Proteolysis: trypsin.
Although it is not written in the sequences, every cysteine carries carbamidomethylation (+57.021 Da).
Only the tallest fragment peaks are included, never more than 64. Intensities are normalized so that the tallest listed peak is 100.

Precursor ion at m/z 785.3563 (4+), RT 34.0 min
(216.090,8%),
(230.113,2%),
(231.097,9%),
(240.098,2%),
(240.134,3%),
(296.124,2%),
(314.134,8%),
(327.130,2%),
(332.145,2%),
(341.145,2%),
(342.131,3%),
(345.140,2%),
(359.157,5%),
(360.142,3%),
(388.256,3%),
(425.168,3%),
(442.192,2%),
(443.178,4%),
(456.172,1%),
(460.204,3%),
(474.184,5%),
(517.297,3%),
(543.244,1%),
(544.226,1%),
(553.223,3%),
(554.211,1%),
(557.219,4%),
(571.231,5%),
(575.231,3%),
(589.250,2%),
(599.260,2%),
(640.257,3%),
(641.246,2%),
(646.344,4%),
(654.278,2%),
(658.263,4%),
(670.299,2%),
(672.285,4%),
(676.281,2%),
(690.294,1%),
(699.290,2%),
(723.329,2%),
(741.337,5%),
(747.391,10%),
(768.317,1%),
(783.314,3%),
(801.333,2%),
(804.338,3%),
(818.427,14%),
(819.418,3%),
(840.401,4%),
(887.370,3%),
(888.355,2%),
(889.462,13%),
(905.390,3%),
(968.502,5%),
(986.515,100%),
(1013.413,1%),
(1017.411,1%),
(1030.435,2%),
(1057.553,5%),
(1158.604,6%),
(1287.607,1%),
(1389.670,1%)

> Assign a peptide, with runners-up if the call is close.
1. NTEETTQTEQTEQTETETAPAATEEAAVK 99%

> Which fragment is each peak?
230.113	internal TQ
231.097	internal TE
240.134	internal APA
314.134	internal ETT-H2O
327.130	b3-H2O
332.145	internal ETT
341.145	internal QTE-H2O
342.131	internal TEE-H2O
345.140	b3
359.157	internal QTE
360.142	internal TEE
388.256	y4
456.172	b4-H2O
460.204	internal ETTQ
474.184	b4
517.297	y5
557.219	b5-H2O
575.231	b5
646.344	y6
658.263	b6-H2O
676.281	b6
747.391	y7
804.338	b7
818.427	y8
887.370	b8-H2O
888.355	b8-NH3
889.462	y9
905.390	b8
968.502	y10-H2O
986.515	y10
1017.411	b9-NH3
1057.553	y11
1158.604	y12

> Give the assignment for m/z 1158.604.
The signal at m/z 1158.604 corresponds to y12, namely the last 12 residues (TAPAATEEAAVK), charge 1+.

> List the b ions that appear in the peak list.
b3, b4, b5, b6, b7 and b8.

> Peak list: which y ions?
y4, y5, y6, y7, y8, y9, y10, y11 and y12.

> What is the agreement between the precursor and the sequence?
Computed m/z 785.3575, giving -1.5 ppm error.